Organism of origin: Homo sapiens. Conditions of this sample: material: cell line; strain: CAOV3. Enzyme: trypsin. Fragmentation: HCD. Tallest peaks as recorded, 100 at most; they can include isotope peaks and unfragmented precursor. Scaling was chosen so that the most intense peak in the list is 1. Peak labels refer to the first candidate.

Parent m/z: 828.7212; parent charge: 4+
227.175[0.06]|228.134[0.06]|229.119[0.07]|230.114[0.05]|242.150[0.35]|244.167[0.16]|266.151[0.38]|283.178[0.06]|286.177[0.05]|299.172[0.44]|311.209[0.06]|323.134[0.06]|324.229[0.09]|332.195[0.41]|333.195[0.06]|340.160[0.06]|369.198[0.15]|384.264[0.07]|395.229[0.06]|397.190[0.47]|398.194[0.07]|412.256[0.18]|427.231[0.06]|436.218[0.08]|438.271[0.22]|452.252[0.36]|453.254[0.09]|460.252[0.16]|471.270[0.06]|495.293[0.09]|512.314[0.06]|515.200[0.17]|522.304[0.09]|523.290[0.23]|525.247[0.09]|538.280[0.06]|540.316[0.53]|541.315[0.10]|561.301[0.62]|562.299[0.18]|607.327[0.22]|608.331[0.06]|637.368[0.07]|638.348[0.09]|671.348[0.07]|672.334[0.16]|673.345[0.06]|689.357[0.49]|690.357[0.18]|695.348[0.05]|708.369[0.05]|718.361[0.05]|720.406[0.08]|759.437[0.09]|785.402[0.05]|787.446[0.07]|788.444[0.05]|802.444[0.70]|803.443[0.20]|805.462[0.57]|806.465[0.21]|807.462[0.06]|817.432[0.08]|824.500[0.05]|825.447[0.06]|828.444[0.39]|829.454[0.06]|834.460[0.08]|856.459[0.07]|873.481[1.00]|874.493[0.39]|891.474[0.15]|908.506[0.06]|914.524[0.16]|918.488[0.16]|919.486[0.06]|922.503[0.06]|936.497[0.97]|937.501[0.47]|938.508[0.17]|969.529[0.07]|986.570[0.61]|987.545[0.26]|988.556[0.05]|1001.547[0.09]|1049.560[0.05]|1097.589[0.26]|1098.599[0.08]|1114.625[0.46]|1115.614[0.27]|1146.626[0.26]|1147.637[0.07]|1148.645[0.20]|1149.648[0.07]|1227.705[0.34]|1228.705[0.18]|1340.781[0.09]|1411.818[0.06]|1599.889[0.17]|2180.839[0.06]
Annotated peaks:
- 332.195: y3
- 460.252: y4
- 561.301: y5
- 689.357: y6
- 802.444: y7
- 873.481: y8
- 986.570: y9
- 1114.625: y10
- 1227.705: y11
- 1340.781: y12
- 1411.818: y13
- 1599.889: y15
- 299.172: b3
- 412.256: b4
- 540.316: b6
- 637.368: b7
- 805.462: b9
- 936.497: b10
- 1146.626: b12
- 671.348: y6-H2O
- 672.334: y6-NH3
- 856.459: y8-NH3
- 969.529: y9-NH3
- 1097.589: y10-NH3
- 395.229: b4-NH3
- 452.252: b5-NH3
- 522.304: b6-H2O
- 523.290: b6-NH3
- 787.446: b9-H2O
- 918.488: b10-H2O
- 384.264: a4
- 908.506: a10
- 227.175: int. LL
- 228.134: int. LN
- 230.114: int. QT
- 242.150: int. LQ
- 266.151: int. APP
- 286.177: int. TAL
- 324.229: int. PLL
- 340.160: int. NGPA
- 397.190: int. PPAM
- 438.271: int. PLLN
- 495.293: int. PLLNG
- 607.327: int. PPAMPL
- 333.195: y3 13C
- 398.194: int. PPAM 13C
- 453.254: b5-NH3 13C
- 541.315: b6 13C
- 562.299: y5 13C
- 608.331: int. PPAMPL 13C
- 690.357: y6 13C
- 788.444: b9-H2O 13C
- 803.443: y7 13C
- 806.465: b9 13C
- 807.462: b9 13C2
- 874.493: y8 13C
- 919.486: b10-H2O 13C
- 937.501: b10 13C
- 938.508: b10 13C2
- 1098.599: y10-NH3 13C
- 1147.637: b12 13C
- 1228.705: y11 13C
Call: QGLLGAPPAMPLLNGPALSTALLQLALQTQGQK via the M+1 peak
Match probability: 65%
Runners-up: QGLLGAPPAMPLLN(deam)GPALSTALLQLALQTQGQK, probability 25%
Either deamidation, or the instrument picked a heavier isotope.
Species: Homo sapiens
Neutral mass: 3310.856 Da (M+1 peak)